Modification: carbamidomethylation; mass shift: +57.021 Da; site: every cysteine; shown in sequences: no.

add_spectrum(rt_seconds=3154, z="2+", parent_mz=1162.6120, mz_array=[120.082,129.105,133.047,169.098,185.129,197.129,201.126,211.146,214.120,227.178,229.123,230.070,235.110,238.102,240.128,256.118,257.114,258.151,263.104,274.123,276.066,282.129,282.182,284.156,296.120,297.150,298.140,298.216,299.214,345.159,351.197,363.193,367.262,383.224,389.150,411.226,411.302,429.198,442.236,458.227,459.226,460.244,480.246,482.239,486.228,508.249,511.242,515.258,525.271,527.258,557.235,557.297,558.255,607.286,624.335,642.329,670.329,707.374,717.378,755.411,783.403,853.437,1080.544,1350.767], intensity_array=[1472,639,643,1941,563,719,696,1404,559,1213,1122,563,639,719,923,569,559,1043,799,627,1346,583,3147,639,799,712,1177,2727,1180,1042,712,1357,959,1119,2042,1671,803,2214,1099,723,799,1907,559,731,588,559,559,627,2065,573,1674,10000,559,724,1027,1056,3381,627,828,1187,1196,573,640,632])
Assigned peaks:
  363.19 y3 +SEK
  460.24 y4 +P
  557.30 y5 +P
  211.15 b2 +IP
  282.18 b3 +A
  670.33 b6 +ICD
  783.40 b7 +I
  1080.54 b10 +PAE
  129.11 y1-18
  258.15 y2-18
  442.24 y4-18
  642.33 a6
  298.14 PAE internal
  345.16 AIC internal
  389.15 ICD internal
  411.23 IPAE internal
  525.27 PAELN internal
  624.34 PAELNV internal
  120.08 immonium F
Interpretation: IPAICDIPAELNVTFLPPSEK
Assignment confidence: 90%
Monoisotopic mass: 2323.2134 Da | Error: -1.7 ppm | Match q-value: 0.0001 | Source protein: Aldehyde oxidase 1 (AOX1, P80456) | Protein positions: 1234-1254 | Observed mass: 2323.209 Da | Stretches of unproven order: I1-P2, I4-D6, P8-E10, L11-L16, S19-K21

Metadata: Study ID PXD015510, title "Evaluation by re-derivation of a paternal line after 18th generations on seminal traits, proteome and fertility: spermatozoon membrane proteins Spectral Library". The biological source of the sample is Oryctolagus cuniculus cuniculus. The study asks whether 18 generations of selection for daily growth in a paternal rabbit line changed seminal traits, seminal plasma and sperm proteome, and fertility, comparing two groups re-derived from vitrified embryos. This dataset is the spectral library for spermatozoon membrane proteins, built from a pool of all membrane samples. Sample conditions: strain: paternal line R; material: spermatozoa. Proteins were cut into peptides with trypsin. Acquired on TripleTOF 5600.